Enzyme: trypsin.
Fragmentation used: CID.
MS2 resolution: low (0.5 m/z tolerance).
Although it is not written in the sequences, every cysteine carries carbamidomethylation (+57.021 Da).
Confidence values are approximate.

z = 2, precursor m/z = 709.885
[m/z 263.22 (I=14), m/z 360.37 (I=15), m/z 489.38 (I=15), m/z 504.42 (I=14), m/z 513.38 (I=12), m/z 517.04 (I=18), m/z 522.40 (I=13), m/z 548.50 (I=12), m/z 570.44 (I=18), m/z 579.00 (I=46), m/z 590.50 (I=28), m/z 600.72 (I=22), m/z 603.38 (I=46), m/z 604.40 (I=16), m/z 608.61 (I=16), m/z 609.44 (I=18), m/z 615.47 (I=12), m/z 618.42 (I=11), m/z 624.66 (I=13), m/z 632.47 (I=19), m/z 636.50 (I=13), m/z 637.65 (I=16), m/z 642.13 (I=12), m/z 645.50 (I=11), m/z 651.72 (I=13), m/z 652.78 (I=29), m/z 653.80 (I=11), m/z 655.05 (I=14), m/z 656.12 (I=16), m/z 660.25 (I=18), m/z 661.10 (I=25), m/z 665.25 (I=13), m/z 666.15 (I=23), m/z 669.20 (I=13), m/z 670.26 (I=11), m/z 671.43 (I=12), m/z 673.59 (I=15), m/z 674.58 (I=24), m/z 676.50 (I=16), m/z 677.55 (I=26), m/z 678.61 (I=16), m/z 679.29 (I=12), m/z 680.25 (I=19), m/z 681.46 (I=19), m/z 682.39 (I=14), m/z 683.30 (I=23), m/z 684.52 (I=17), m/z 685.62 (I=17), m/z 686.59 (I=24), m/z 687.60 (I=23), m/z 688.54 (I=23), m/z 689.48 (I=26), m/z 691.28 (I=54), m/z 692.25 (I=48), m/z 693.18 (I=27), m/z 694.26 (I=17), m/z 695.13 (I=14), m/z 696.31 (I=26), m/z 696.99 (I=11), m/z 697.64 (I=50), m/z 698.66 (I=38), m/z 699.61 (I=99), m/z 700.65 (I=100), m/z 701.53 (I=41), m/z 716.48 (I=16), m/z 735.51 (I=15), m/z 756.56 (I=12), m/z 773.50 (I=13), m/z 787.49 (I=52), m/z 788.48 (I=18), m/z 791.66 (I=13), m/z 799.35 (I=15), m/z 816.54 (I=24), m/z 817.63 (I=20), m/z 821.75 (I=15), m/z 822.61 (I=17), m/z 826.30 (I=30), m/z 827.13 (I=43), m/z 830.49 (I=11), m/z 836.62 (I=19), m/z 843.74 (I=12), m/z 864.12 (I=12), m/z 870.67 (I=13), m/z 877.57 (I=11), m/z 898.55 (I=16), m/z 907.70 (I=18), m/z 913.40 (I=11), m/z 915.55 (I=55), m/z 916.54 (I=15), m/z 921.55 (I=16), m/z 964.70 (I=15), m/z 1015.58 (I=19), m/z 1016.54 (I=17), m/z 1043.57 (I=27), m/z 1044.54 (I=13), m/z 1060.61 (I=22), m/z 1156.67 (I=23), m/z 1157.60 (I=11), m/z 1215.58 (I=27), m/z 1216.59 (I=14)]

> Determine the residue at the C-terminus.
Lysine, written K.

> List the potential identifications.
VYLQQALNEGVGK
Conf.: near certain, 99%

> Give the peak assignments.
{"b2": 263.22, "y4": 360.37, "y5": 489.38, "b4": 504.42, "y11^2": 579.00, "y6": 603.38, "b5": 632.47, "precursor-H2O^2": 700.65, "y7": 716.48, "y8": 787.49, "y8 isotope": 788.48, "b7": 816.54, "y9-NH3": 898.55, "y9": 915.55, "y9 isotope": 916.54, "y10": 1043.57, "y10 isotope": 1044.54, "y11": 1156.67, "y11 isotope": 1157.60}

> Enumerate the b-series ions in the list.
b2, b4, b5 and b7.

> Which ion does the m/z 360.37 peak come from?
m/z 360.37, ion y4, the last 4 residues (GVGK), charge 1+.